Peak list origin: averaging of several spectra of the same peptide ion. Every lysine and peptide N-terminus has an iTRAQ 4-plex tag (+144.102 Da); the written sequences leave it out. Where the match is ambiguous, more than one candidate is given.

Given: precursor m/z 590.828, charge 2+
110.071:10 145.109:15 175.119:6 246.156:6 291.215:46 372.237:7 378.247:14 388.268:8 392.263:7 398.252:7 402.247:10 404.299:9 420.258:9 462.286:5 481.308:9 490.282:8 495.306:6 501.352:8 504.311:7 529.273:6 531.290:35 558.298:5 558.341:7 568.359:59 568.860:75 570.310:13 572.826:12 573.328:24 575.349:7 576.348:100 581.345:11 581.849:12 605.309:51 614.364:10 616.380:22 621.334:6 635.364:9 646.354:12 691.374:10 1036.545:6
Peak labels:
mz,ion
145.109,cleaved tag
246.156,b1+
291.215,y1+
378.247,y2+
462.286,a3+
490.282,b3+
558.341,y4-H2O+
576.348,y4+
605.309,b4+
691.374,y5+
Proposed peptide: TMIDPTSK - near certain
Mods: only the fixed ones; Theoretical neutral mass: 1179.6413 Da; Share of listed intensity explained: 38%; Bond coverage: 5 of 7; Order not shown by the fragments: M2-I3, P5-T6

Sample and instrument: Taxonomy: Plasmodium falciparum. Fragmentation was carried out by HCD.